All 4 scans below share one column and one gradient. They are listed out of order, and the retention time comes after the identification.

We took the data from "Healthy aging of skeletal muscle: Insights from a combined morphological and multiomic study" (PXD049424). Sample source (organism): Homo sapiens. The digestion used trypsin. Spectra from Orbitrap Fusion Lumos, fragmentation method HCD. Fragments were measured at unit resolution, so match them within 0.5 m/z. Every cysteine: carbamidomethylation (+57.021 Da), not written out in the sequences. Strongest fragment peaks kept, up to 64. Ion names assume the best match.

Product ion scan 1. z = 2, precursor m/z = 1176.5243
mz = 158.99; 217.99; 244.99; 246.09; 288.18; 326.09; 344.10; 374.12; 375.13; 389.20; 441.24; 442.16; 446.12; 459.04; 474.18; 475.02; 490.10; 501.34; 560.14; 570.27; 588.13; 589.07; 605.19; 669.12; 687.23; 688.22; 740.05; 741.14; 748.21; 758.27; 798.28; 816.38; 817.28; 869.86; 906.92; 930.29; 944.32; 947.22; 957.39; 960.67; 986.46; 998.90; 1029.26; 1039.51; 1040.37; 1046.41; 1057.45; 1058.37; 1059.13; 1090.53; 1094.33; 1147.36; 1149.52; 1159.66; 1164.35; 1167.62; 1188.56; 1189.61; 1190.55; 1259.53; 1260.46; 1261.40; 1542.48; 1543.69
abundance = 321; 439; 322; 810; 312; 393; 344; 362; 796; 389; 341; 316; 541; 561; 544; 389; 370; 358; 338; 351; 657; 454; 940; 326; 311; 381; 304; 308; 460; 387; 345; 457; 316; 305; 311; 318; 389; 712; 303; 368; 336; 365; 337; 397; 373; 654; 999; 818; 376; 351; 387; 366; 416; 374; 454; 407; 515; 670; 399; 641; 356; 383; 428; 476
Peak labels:
1057.45	b9
1058.37	b9 iso1
246.09	y2
588.13	b5
1259.53	b11
459.04	b4
1188.56	b10
816.38	b7
1164.35	y11
1167.62	precursor-H2O^2+
326.09	b3-H2O
944.32	b8
1260.46	b11 iso1
798.28	b7-H2O
344.10	b3
687.23	b6
Plausible peptides:
* LTEDEVEKLMAGQEDSNGCIN - almost certain
Eluted at 65.1 min

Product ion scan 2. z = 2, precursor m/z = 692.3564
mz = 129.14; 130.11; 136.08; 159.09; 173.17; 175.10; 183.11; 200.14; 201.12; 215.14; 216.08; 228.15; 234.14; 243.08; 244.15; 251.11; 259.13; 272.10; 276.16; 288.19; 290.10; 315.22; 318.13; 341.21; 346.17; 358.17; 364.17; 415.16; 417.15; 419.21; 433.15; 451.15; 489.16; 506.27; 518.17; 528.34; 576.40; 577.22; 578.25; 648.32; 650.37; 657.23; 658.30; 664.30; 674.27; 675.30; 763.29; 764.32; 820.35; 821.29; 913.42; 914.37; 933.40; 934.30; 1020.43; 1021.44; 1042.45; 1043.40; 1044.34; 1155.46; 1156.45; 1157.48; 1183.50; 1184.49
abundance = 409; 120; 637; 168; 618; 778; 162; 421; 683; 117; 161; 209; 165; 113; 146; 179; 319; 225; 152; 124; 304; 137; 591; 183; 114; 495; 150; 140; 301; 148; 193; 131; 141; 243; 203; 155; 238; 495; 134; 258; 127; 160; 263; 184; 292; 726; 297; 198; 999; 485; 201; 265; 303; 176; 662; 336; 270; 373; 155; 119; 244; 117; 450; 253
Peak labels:
820.35	y7
175.10	y1
201.12	b2
1020.43	y9
136.08	imm(Y)
173.17	a2
577.22	y5
821.29	y7 iso1
1183.50	y10
1021.44	y9 iso1
933.40	y8
763.29	y6
1184.49	y10 iso1
506.27	y4
272.10	y2
433.15	b4-H2O
934.30	y8 iso1
159.09	imm(W)
183.11	b2-H2O
364.17	b3
419.21	y3
489.16	y4-NH3
578.25	y5 iso1
451.15	b4
346.17	b3-H2O
Plausible peptides:
* SLYSLGWASFPR - almost certain
Eluted at 72.0 min

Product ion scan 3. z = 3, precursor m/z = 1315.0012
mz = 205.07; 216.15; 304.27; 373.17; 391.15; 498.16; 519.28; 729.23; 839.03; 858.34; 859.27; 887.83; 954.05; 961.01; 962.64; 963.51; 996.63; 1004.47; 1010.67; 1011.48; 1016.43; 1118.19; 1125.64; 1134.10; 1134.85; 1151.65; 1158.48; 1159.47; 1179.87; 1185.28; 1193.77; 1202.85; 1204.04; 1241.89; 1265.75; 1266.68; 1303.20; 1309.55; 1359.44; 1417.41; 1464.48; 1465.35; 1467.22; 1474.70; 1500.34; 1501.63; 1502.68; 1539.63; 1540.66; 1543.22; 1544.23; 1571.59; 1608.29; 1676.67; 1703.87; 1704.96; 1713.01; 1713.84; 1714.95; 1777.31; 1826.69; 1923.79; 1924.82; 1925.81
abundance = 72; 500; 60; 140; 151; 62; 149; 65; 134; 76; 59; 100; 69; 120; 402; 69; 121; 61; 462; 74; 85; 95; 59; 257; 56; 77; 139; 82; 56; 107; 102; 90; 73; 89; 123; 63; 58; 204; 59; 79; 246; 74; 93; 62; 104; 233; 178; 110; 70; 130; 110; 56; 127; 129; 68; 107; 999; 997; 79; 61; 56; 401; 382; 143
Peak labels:
1713.01	y32^2+
1010.67	b19^2+
962.64	y18^2+
1923.79	y18
1924.82	y18 iso1
1134.10	y21^2+
1464.48	y27^2+
391.15	b4
519.28	b5
373.17	b4-H2O
839.03	b16^2+
1543.22	y29^2+
1676.67	b16 or b31^2+
1608.29	b30^2+ or y30^2+
961.01	b18^2+
1539.63	b15
1185.28	y33^3+
887.83	b17^2+
1118.19	b31^3+
1202.85	y22^2+
1241.89	b35^3+
1016.43	b10
858.34	b8
205.07	b2
1540.66	b15 iso1
1703.87	y32-H2O^2+
1474.70	y13
1777.31	y33^2+
304.27	b3
1359.44	y25^2+
1571.59	y14
1826.69	y17
Plausible peptides:
* FGVSKPLESAPIIAEHPFVPPSAPTRPEVYHVSANAM - highly likely
Eluted at 62.6 min

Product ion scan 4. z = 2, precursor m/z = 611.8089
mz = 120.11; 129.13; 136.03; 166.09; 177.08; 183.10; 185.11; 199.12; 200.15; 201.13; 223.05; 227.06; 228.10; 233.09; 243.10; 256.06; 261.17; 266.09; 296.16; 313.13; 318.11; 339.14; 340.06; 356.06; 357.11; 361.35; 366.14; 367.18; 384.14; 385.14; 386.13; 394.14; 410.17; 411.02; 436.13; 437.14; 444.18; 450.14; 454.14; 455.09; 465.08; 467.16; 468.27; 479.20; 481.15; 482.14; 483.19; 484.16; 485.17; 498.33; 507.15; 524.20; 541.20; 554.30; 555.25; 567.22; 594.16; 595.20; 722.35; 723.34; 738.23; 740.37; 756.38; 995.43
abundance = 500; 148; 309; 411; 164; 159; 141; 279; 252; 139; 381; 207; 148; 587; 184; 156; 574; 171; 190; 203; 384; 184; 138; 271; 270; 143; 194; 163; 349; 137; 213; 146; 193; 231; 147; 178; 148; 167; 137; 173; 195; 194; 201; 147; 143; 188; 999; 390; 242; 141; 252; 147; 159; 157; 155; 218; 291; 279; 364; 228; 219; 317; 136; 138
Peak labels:
483.19	y4
120.11	imm(F)
166.09	y1
484.16	y4 iso1
223.05	y2
722.35	b8-H2O
384.14	b4
740.37	b8
136.03	imm(Y)
738.23	y7
386.13	y3
313.13	b3
468.27	b5-NH3
467.16	b5-H2O
366.14	b4-H2O
296.16	b3-NH3
183.10	b2-NH3
554.30	y5
Plausible peptides:
* QALATPSAPYGF - almost certain
Eluted at 64.7 min